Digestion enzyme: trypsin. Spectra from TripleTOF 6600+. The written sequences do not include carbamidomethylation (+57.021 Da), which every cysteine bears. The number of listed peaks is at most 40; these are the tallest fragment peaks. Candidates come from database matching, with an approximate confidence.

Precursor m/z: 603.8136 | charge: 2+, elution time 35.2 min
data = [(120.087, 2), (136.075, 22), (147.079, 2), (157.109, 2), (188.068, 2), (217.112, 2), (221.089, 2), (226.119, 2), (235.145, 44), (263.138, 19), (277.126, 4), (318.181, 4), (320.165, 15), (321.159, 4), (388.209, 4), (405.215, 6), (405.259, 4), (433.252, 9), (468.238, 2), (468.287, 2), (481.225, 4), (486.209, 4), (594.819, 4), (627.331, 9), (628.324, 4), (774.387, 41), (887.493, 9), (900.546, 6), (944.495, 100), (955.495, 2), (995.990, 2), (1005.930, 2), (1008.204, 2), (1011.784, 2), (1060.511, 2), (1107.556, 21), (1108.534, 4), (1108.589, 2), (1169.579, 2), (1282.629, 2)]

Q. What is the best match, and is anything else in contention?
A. VYGIFGFEFK
Match probability: 99%
Other possibilities: -

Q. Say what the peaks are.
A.
m/z 774.387: y6
m/z 944.495: y8 +GI
m/z 1107.556: y9 +Y
m/z 263.138: b2 +VY
m/z 320.165: b3 +G
m/z 433.252: b4 +I
m/z 1060.511: b9
m/z 405.215: y3-H2O
m/z 235.145: a2
m/z 594.819: precursor-H2O++
m/z 318.181: int(GIF)
m/z 136.075: Y immonium

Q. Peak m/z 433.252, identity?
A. What appears at m/z 433.252 is b4, namely the first 4 residues (VYGI), charge 1+.